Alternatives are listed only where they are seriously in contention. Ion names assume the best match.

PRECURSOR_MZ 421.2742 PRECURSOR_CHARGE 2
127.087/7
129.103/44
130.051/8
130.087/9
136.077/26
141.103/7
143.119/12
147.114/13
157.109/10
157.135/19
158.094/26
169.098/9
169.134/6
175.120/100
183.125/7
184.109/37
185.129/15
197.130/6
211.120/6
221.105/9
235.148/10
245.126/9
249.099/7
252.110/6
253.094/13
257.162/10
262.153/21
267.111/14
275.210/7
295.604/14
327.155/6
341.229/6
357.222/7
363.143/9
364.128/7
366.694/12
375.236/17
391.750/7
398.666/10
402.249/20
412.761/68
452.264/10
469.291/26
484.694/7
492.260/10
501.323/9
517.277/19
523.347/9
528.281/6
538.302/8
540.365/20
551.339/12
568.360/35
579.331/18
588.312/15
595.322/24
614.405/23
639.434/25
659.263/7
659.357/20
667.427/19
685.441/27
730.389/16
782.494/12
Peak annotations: 175.120 y1 | 412.761 p-NH3(2+) | 568.360 b5 | 685.441 y6 | 469.291 b4 | 158.094 y1-NH3 | 639.434 a6 | 614.405 y5 | 540.365 a5 | 667.427 b6 | 551.339 b5-NH3 | 235.148 b4(2+) | 452.264 b4-NH3 | 257.162 y2-NH3 | 157.109 y1-H2O | 501.323 y4 | 211.120 b2-NH3 | 341.229 b3
Assignment: RALQVVR - 99%
Intensity explained: 43%
Cleavages seen: 6 of 6
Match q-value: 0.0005
Observed mass: 840.534 Da
Cleavage: one end was not made by the enzyme
Stretches of unproven order: none

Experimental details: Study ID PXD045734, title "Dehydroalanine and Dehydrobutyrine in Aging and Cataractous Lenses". Biological source: Homo sapiens. Lens regions homogenized and split into water-soluble, urea-soluble and urea-insoluble fractions; reduced, alkylated, trypsin-digested, STAGE-tip cleaned; nanoLC C18 90-min gradient, Q Exactive Plus, data-dependent HCD MS/MS. Sample conditions: material: lens fiber cells; extract: urea-insoluble fraction. Digest: trypsin. How were the ions fragmented? By HCD.